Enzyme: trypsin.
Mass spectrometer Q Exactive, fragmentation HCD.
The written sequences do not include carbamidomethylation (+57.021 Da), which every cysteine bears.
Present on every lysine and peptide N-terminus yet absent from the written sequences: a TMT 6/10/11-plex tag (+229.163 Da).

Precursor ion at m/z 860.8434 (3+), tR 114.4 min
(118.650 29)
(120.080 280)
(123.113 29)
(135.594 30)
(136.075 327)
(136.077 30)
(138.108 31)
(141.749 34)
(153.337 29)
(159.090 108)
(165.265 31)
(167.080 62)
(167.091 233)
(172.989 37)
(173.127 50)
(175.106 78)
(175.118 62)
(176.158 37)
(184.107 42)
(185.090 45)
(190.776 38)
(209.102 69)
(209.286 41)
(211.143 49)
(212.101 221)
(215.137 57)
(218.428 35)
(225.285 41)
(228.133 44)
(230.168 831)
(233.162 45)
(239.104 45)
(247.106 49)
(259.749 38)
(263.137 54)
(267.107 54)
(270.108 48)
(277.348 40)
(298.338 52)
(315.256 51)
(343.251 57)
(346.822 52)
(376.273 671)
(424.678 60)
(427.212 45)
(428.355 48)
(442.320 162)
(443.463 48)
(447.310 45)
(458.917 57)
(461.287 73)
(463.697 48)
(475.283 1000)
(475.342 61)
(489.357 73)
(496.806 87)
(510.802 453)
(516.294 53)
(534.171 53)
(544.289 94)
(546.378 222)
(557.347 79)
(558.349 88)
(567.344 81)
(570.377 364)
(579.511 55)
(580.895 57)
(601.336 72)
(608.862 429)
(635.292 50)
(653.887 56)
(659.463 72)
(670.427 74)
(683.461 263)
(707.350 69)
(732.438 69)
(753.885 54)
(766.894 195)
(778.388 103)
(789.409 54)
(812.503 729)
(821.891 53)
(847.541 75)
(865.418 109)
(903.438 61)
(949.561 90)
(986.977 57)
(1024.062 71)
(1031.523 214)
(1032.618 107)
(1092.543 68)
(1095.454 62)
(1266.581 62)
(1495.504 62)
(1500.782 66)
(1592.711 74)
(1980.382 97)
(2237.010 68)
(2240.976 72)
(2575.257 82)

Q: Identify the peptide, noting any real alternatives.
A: LVQIEHALTAVGSGQTSLGIK
Confidence in the match: very high, 99%

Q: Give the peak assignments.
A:
| m/z | ion |
|---|---|
| 475.283 | b_6^2 |
| 230.168 | whole tag |
| 812.503 | b_5 |
| 376.273 | y_1 |
| 510.802 | b_7^2 |
| 608.862 | b_9-18^2 |
| 570.377 | b_3 |
| 683.461 | b_4 |
| 546.378 | y_3 |
| 442.320 | b_2 |
| 1032.618 | y_8 |
| 949.561 | b_6 |
| 567.344 | b_8^2 |
| 847.541 | y_6 |
| 489.357 | y_2 |
| 659.463 | y_4 |
| 209.102 | internal HA |
| 343.251 | b_1 |
| 215.137 | internal LT |
| 267.107 | internal EH |
| 315.256 | a_1 |
| 228.133 | internal VQ |

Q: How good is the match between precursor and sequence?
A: A theoretical m/z of 860.8424 puts the error at +1.2 ppm.

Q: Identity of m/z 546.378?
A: Ion y_3 is the peak at m/z 546.378: the last 3 residues (GIK), charge 1+.

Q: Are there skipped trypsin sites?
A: None present.

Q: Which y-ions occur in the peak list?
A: y1, y2, y3, y4, y6 and y8.